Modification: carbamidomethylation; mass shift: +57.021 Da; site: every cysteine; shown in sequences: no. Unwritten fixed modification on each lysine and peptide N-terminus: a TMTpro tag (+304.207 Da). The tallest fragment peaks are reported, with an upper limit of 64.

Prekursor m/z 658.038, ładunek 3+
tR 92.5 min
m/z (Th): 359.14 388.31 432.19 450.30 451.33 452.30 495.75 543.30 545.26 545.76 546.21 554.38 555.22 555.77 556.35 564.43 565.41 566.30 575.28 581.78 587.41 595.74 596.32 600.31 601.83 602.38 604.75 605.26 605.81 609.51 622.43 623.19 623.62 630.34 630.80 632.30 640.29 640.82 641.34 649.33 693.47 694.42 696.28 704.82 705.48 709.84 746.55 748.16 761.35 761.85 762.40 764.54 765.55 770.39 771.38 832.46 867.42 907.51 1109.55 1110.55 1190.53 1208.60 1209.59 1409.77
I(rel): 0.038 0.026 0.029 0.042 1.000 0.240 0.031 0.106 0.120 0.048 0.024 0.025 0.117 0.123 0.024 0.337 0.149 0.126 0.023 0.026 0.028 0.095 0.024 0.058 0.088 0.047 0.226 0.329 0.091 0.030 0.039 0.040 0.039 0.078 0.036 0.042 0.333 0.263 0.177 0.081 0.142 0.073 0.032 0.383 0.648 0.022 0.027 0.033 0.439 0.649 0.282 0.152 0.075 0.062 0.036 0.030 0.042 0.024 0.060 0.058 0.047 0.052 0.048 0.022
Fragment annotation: 451.33 y1+; 545.26 y7-NH3++ or y7-H2O++; 555.77 b6++; 564.43 y2+; 595.74 b7-H2O++; 602.38 y8-H2O++; 605.26 b7++; 640.29 b8++; 693.47 y3+; 694.42 y3+ isotope; 704.82 b9++ or y9++; 746.55 y4-H2O+; 761.85 b10++; 764.54 y4+; 765.55 y4+ isotope; 1109.55 b6+; 1208.60 b7+; 1209.59 b7+ isotope
Possible sequences:
- FIWDNEVAEIK, 0.99
Mods: only the fixed ones; Elemental formula: C80[13C]14H144N16[15N]4O25; Theoretical neutral mass: 1971.0963 Da; Cleavages seen: 5 of 10; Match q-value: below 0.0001; Protein: Thioredoxin reductase (KY5_4053, A0A291QBI7); Protein positions: 199-209; Taxon: Streptomyces formicae; Neutral mass: 1971.092 Da; Stretches of unproven order: F1-E6

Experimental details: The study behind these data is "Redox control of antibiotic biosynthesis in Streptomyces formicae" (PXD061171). The sample material stems from Streptomyces formicae. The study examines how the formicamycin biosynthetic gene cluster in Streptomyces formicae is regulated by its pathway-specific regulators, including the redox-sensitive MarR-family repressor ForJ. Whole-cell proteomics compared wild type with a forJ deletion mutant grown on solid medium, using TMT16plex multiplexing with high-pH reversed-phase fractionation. Sample conditions: material: whole-cell biomass; medium: SFM agar; time: 5 days growth. Protease used: trypsin. Which instrument and fragmentation? Orbitrap Eclipse and CID. Fragment masses are of low resolution, good to about 0.5 m/z.